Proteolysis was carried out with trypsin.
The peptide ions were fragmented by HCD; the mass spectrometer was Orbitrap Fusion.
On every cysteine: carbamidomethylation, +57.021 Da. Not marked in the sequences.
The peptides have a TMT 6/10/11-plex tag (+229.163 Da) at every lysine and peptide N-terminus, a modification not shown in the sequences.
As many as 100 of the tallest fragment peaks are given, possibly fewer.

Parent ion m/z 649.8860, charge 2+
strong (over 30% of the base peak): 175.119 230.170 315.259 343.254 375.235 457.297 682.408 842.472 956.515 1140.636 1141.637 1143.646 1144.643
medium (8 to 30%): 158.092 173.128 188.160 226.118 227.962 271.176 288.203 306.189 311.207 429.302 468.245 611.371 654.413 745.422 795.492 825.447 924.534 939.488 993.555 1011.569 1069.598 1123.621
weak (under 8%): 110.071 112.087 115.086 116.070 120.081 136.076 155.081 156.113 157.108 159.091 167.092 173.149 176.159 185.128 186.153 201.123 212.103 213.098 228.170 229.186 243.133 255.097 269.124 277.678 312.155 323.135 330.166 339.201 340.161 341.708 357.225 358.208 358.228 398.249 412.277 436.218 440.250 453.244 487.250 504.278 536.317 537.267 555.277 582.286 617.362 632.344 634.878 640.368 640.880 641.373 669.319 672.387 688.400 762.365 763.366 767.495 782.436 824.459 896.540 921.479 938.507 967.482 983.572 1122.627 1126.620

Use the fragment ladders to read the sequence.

The precursor ion at m/z 649.8860 carries charge 2+, so its neutral mass is 1297.757 Da.

y series, read from the C-terminus, starting from water plus a proton (19.018):
y1 175.119: +156.101 = R
y2 288.203: +113.084 = L/I
y3 375.235: +87.032 = S
y4 504.278: +129.043 = E
y5 617.362: +113.084 = L/I
y6 688.400: +71.038 = A
y7 745.422: +57.022 = G
y8 842.472: +97.050 = P
y9 956.515: +114.043 = N
Delta (MH+ - last y): 342.25 = L/I with the terminal +229.16

b ladder as read from the N-terminus, with a proton (1.007) as the base:
b1 343.254: +342.247 = L/I with the terminal +229.16
b2 457.297: +114.043 = N
b4 611.371: +154.074 = perhaps G + P (order unknown)
b5 682.408: +71.037 = A
b6 795.492: +113.084 = L/I
b7 924.534: +129.042 = E
b8 1011.569: +87.035 = S
Step from the last b ion to MH+ less water: 269.19 = perhaps L/I + R (order unknown)

The peptide LNPGAIESIR is the match, with a theoretical mass of 1297.756 Da. The ladders do not distinguish L from I.

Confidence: very high, 99%
Fragment assignments: 175.119 = y1, 288.203 = y2, 375.235 = y3, 504.278 = y4, 617.362 = y5, 688.400 = y6, 745.422 = y7, 842.472 = y8, 956.515 = y9, 343.254 = b1, 457.297 = b2, 611.371 = b4, 682.408 = b5, 795.492 = b6, 924.534 = b7, 1011.569 = b8, 157.108 = y1-H2O, 158.092 = y1-NH3, 271.176 = y2-NH3, 357.225 = y3-H2O, 358.208 = y3-NH3, 487.250 = y4-NH3, 824.459 = y8-H2O, 825.447 = y8-NH3, 938.507 = y9-H2O, 939.488 = y9-NH3, 993.555 = b8-H2O, 315.259 = a1, 429.302 = a2, 654.413 = a5, 767.495 = a6, 896.540 = a7, 983.572 = a8, 640.880 = prec-H2O++, 641.373 = prec-NH3++, 155.081 = int. PG, 173.128 = int. SI-CO, 185.128 = int. AI, 201.123 = int. SI, 212.103 = int. NP, 226.118 = int. PGA, 243.133 = int. IE, 269.124 = int. NPG, 312.155 = int. IES-H2O, 330.166 = int. IES, 339.201 = int. PGAI, 340.161 = int. NPGA, 468.245 = int. PGAIE, 555.277 = int. PGAIES, 112.087 = imm. R-NH3, 230.170 = whole tag